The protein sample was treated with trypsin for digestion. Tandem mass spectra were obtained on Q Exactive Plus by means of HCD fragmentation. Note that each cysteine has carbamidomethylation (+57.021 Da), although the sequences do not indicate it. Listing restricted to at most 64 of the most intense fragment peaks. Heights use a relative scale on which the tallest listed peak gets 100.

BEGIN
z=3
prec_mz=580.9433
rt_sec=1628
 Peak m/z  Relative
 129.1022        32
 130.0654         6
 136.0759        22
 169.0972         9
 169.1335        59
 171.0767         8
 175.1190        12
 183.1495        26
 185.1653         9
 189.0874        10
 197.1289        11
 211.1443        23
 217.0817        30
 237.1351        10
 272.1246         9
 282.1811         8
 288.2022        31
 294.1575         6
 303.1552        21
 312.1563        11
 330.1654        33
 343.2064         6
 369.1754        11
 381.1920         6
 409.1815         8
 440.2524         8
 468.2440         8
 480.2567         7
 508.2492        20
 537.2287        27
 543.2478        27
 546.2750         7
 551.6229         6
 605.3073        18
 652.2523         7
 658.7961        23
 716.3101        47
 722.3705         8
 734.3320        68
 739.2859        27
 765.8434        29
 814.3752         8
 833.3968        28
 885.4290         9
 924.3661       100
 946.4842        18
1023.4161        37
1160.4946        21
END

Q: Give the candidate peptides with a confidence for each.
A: LPVDGVHVGQSDMACR, 0.99

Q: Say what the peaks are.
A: 175.1190: y1; 537.2287: y4; 652.2523: y5; 739.2859: y6; 924.3661: y8; 1160.4946: y10; 658.7961: y12^2; 716.3101: y13^2; 765.8434: y14^2; 814.3752: y15^2; 543.2478: y15^3; 211.1443: b2; 183.1495: a2; 272.1246: int(VDG); 294.1575: int(GVH); 312.1563: int(PVD); 369.1754: int(PVDG); 409.1815: int(DGVH); 468.2440: int(PVDGV); 605.3073: int(PVDGVH)
Further peaks fit a co-eluting peptide: TDLVSEDDLR (2+), giving 217.0817: b2; 288.2022: y2; 330.1654: b3; 734.3320: y6; 833.3968: y7; 946.4842: y8